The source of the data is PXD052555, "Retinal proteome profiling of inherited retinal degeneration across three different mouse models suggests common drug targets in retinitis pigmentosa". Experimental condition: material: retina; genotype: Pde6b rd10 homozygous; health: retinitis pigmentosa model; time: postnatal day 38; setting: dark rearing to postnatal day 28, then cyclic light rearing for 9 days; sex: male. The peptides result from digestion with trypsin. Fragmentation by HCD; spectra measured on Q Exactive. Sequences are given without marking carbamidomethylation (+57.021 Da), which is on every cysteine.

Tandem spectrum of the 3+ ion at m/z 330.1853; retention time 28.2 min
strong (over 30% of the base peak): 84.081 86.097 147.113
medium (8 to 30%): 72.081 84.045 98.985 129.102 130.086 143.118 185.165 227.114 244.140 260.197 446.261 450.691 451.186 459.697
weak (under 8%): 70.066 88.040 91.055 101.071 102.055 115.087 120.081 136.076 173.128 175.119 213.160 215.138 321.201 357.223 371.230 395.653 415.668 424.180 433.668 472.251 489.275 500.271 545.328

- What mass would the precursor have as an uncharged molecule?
  From (m/z − 1.00728) × 3 we get 987.534 Da.

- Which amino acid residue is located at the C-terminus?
  K = lysine.

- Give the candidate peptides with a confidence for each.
  SRLDQELK
Match confidence: 99%

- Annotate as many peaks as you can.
  147.113,y1 +K
260.197,y2 +L
244.140,b2 +SR
357.223,b3 +L
472.251,b4 +D
129.102,y1-H2O
130.086,y1-NH3
371.230,y3-H2O
500.271,y4-NH3
227.114,b2-NH3
84.045,E-H2O immonium
84.081,K-NH3 immonium
86.097,L/I immonium
88.040,D immonium
101.071,Q immonium
102.055,E immonium

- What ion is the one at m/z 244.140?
  Assignment for m/z 244.140: b2, i.e. the first 2 residues (SR), charge 1+.